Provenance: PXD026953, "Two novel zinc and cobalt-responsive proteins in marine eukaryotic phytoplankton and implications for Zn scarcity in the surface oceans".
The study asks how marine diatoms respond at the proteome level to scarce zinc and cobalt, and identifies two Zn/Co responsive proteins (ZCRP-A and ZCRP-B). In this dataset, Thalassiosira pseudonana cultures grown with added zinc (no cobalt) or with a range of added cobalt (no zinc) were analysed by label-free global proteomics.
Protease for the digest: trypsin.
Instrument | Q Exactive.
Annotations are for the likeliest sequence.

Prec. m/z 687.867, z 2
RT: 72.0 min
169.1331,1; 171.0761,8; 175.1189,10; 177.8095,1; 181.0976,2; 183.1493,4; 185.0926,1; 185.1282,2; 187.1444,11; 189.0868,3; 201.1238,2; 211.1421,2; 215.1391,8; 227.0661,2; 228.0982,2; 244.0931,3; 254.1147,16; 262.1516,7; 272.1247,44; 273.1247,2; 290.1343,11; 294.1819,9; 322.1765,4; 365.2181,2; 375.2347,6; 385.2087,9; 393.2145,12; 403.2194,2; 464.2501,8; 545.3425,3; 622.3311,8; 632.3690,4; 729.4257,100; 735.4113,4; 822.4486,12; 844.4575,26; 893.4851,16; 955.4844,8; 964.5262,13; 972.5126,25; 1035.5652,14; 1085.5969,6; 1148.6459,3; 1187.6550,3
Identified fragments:
175.1189 → y1 +R
262.1516 → y2 +S
375.2347 → y3 +L
545.3425 → y5 +GL
632.3690 → y6 +S
729.4257 → y7 +P
365.2181 → y7(2+)
844.4575 → y8 +D
972.5126 → y9 +Q
1085.5969 → y10 +L
189.0868 → b2 +ST
290.1343 → b3 +T
403.2194 → b4 +L
955.4844 → y9-NH3
171.0761 → b2-H2O
272.1247 → b3-H2O
385.2087 → b4-H2O
185.0926 → int(PS)
187.1444 → int(TL-CO)
201.1238 → int(LS)
215.1391 → int(TL)
244.0931 → int(QD)
Proposed sequence: STTLQDPSGLLSR
Assignment confidence: 99%
Elemental formula: C57H99N17O22
Calculated mass: 1373.7151 Da
Share of listed intensity explained: 68%
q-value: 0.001
Protein: Uncharacterized protein (THAPSDRAFT_22483, B8C0M3)
Neutral mass: 1373.719 Da
Peptide ends: one end was not made by the enzyme
Order not shown by the fragments: S1-T2, G9-L10